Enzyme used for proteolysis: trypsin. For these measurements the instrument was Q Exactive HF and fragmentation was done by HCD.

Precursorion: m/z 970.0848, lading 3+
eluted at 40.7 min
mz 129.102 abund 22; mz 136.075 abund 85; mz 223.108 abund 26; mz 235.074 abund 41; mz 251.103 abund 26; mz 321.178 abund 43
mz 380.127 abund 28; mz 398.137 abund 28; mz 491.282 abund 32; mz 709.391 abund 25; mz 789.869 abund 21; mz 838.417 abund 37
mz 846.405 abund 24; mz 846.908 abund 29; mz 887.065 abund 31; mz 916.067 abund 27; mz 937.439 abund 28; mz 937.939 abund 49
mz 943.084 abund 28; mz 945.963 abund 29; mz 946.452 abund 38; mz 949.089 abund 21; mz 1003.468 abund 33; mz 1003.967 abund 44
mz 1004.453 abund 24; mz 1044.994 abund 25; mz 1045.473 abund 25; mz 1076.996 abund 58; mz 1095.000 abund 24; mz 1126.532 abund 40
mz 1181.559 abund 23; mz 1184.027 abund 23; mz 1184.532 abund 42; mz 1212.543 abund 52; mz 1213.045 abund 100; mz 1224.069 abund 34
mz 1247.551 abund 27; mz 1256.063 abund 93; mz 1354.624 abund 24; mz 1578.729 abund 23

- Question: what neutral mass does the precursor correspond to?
  Evaluating 3 × (m/z − 1.00728) gives 2907.233 Da.

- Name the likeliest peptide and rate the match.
  YSM[+15.9949]SGDVM[+15.9949]DAQLSHNC[+57.0215]ELEFAGLSSK - 0.99

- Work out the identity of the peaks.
  129.102,y1-H2O
136.075,imm(Y)
223.108,a2
235.074,internal SM[+15.9949]
251.103,b2
321.178,y3
380.127,b3-H2O
398.137,b3
491.282,y5
709.391,y7
789.869,y14 2+
838.417,y8
846.405,y15 2+
846.908,y15 2+ isotope
937.439,y17-NH3 2+
937.939,y17-NH3 2+ isotope
945.963,y17 2+
1003.468,y18 2+
1003.967,y18 2+ isotope
1044.994,y19-CH4SO 2+
1076.996,y19 2+
1126.532,y20 2+
1184.027,y21 2+
1184.532,y21 2+ isotope
1212.543,y22 2+
1213.045,y22 2+ isotope
1224.069,y23-CH4SO 2+
1247.551,y23-NH3 2+
1256.063,y23 2+
1354.624,y12
1578.729,y14

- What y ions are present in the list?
  y3, y5, y7, y8, y12, y14, y15, y17, y18, y19, y20, y21, y22 and y23.

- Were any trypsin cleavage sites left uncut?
  There are none.

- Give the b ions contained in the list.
  b2 and b3.

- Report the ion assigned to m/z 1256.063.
  Ion: y23 2+. m/z: 1256.063. Corresponds to the last 23 residues (SGDVMDAQLSHNCELEFAGLSSK), charge 2+.